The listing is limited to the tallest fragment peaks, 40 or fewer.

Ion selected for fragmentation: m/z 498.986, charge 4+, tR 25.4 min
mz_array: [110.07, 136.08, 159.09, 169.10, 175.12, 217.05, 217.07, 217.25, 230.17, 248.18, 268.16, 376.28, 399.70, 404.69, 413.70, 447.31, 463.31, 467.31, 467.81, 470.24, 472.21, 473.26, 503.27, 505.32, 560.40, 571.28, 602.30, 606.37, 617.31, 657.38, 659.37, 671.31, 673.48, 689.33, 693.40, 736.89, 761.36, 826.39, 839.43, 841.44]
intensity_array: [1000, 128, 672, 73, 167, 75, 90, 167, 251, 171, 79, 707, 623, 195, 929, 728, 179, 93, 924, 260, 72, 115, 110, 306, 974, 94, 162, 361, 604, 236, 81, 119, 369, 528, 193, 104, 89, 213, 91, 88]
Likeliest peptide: [+229.1629]-AYHPGC[+57.0215]FTC[+57.0215]VVC[+57.0215]HR
Chance of being right: 0.60
Precursor neutral mass: 1991.915 Da
Fragment annotation: 110.07 imm(H), 136.08 imm(Y), 175.12 y1, 230.17 whole tag, 472.21 y3, 571.28 y4, 761.36 b11(2+)
Probable co-eluting peptide: [+229.1629]-DASNWSTEK[+229.1629], 3+, precursor 499.27. Ions: 376.28 y1, 503.27 b3, 505.32 y2, 606.37 y3, 617.31 b4, 693.40 y4

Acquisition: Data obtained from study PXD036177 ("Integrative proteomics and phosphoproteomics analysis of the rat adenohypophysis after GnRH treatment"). The sample was sourced from Rattus norvegicus. Sample conditions: material: adenohypophysis; multiplexed conditions: negative control and GnRH (gonadorelin) treated. Enzymatic digestion was performed using trypsin. Acquisition: HCD on Q Exactive HF.